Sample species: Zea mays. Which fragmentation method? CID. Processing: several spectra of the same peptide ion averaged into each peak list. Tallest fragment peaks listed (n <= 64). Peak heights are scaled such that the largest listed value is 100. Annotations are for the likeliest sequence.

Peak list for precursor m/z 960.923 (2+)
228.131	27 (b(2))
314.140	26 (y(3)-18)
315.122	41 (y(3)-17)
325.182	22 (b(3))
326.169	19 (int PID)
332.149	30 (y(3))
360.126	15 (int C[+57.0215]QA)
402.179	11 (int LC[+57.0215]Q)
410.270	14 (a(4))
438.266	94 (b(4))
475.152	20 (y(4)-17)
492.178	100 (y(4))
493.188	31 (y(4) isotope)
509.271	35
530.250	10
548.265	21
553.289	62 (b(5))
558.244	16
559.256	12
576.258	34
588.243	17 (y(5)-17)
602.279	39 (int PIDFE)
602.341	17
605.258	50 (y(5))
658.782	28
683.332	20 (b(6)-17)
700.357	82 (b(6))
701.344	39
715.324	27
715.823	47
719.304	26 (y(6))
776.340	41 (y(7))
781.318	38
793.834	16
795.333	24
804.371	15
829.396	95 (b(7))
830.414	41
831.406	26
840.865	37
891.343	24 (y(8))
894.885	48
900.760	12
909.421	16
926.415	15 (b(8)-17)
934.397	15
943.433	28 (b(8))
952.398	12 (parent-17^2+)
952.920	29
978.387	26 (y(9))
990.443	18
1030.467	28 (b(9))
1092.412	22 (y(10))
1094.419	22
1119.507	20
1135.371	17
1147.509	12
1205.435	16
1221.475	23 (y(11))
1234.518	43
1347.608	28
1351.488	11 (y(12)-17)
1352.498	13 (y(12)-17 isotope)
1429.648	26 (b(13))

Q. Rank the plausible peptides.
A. INPIDFENSDGNLC[+57.0215]QAN
Certainty: 99%
Alternative assignments: none found

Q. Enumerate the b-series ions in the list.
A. b2, b3, b4, b5, b6, b7, b8, b9 and b13.